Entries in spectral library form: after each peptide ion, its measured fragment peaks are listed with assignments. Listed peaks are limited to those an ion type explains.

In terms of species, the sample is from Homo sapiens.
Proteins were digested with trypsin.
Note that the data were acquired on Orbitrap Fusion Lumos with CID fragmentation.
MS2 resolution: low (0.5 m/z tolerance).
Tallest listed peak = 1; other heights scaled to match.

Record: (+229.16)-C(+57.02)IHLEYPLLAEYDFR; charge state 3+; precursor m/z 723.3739
320.66/0.24 = b3(2+)
322.21/0.37 = y2
377.28/0.17 = b4(2+)
390.22/0.07 = b1
441.78/0.97 = b5(2+)
503.31/0.10 = b2
523.27/1.00 = b6(2+)
562.38/0.36 = y9(2+)
571.90/0.41 = b7(2+)
600.29/0.16 = y4
628.43/0.75 = b8(2+)
640.38/0.26 = b3
643.91/0.22 = y10(2+)
684.97/0.63 = b9(2+)
711.33/0.06 = y5-18
729.32/0.10 = y5
753.42/0.06 = b4
784.95/0.16 = b11(2+)
800.36/0.65 = y6
801.33/0.11 = y6 isotope
882.49/0.28 = b5
913.43/0.37 = y7
914.52/0.09 = y7 isotope
924.11/0.59 = b13(2+)
1026.47/0.13 = y8
1045.53/0.45 = b6
1046.57/0.11 = b6 isotope
1123.55/0.87 = y9
1124.51/0.26 = y9 isotope
1286.61/0.17 = y10
1287.57/0.05 = y10 isotope
1415.61/0.07 = y11
Certainty: 99%